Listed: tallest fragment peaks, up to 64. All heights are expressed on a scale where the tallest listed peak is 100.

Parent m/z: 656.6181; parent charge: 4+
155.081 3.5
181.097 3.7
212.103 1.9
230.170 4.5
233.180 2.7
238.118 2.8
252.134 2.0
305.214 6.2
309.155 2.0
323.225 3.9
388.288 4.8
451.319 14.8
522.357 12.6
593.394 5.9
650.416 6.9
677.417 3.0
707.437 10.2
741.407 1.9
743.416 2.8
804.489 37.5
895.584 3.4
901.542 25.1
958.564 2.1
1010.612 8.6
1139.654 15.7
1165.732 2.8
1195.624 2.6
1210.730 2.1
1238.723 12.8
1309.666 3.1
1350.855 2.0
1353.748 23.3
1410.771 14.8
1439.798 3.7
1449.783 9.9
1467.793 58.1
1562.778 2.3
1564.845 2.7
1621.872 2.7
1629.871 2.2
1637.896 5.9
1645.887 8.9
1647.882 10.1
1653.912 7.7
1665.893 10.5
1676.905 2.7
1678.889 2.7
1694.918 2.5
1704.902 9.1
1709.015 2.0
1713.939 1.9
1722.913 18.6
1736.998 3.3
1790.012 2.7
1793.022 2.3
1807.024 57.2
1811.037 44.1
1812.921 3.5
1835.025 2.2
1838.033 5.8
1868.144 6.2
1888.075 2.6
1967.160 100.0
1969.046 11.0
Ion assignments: y1 (451.319), y2 (522.357), y3 (593.394), y4 (650.416), y5 (707.437), y6 (804.489), y7 (901.542), y8 (958.564), b3 (895.584), b4 (1010.612), b5 (1139.654), b6 (1238.723), b7 (1353.748), b8 (1410.771), b9 (1467.793), b10 (1564.845), b11 (1665.893), b12 (1722.913), b9-H2O (1449.783), b11-H2O (1647.882), b12-H2O (1704.902), a6 (1210.730), a9 (1439.798), a11 (1637.896), a12 (1694.918), int(GP) (155.081), int(GGP) (212.103), int(GPP) (252.134), int(GPPG) (309.155), tag ion (305.214)
Hits:
1) [+304.2071]-SAK[+304.2071]DEVDGGPTGPPGGAAK[+304.2071] (0.99)
Chemical formula: C95[13C]21H190N24[15N]6O37 | Theoretical neutral mass: 2622.4435 Da | Precursor error: -0.1 ppm | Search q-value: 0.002 | Protein: Cell cycle control protein 50A (Tmem30a, Q6AY41) | Observed mass: 2622.443 Da | Termini: one end was not made by the enzyme | Order not fixed by the main ion series: S1-K3

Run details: The sample material stems from Rattus norvegicus. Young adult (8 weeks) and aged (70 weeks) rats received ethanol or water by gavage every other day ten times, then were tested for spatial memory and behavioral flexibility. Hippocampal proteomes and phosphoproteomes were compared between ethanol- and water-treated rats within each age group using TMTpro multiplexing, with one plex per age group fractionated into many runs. Recorded for this sample: material: hippocampus; time: aged (70 weeks old at start); tmt mix: ethanol gavage and water gavage rats; fraction: 24. Protein digestion was performed with trypsin. The spectra were recorded on Q Exactive HF.